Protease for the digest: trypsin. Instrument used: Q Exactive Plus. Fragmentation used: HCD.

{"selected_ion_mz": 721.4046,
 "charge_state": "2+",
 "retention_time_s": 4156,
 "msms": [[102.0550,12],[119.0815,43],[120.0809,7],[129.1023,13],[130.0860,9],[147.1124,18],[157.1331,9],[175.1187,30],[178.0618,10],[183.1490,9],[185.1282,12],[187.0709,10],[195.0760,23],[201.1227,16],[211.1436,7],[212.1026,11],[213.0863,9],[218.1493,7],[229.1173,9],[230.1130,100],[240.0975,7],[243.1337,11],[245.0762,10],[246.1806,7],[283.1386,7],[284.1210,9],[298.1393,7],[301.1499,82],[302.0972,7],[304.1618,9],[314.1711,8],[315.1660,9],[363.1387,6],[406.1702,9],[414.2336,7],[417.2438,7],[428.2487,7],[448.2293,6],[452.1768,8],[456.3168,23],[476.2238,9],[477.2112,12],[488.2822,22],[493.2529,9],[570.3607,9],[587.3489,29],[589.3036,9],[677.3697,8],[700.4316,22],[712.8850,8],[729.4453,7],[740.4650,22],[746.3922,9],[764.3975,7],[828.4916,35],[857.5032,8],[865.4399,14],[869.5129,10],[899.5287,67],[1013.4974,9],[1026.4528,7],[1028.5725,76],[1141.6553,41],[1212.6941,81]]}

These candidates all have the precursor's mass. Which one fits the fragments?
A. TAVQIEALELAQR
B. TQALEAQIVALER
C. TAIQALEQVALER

The answer is B, TQALEAQIVALER.

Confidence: very high, 99%
Annotated peaks: 102.0550 = imm(E) | 157.1331 = int. AL-28 | 175.1187 = y1 | 185.1282 = int. AL | 212.1026 = b2-18 | 213.0863 = b2-17 | 230.1130 = b2 | 243.1337 = int. LE | 283.1386 = b3-18 | 284.1210 = b3-17 | 301.1499 = b3 | 304.1618 = y2 | 314.1711 = int. ALE | 414.2336 = b4 | 417.2438 = y3 | 488.2822 = y4 | 587.3489 = y5 | 700.4316 = y6 | 712.8850 = parent-17^2+ | 828.4916 = y7 | 899.5287 = y8 | 1028.5725 = y9 | 1141.6553 = y10 | 1212.6941 = y11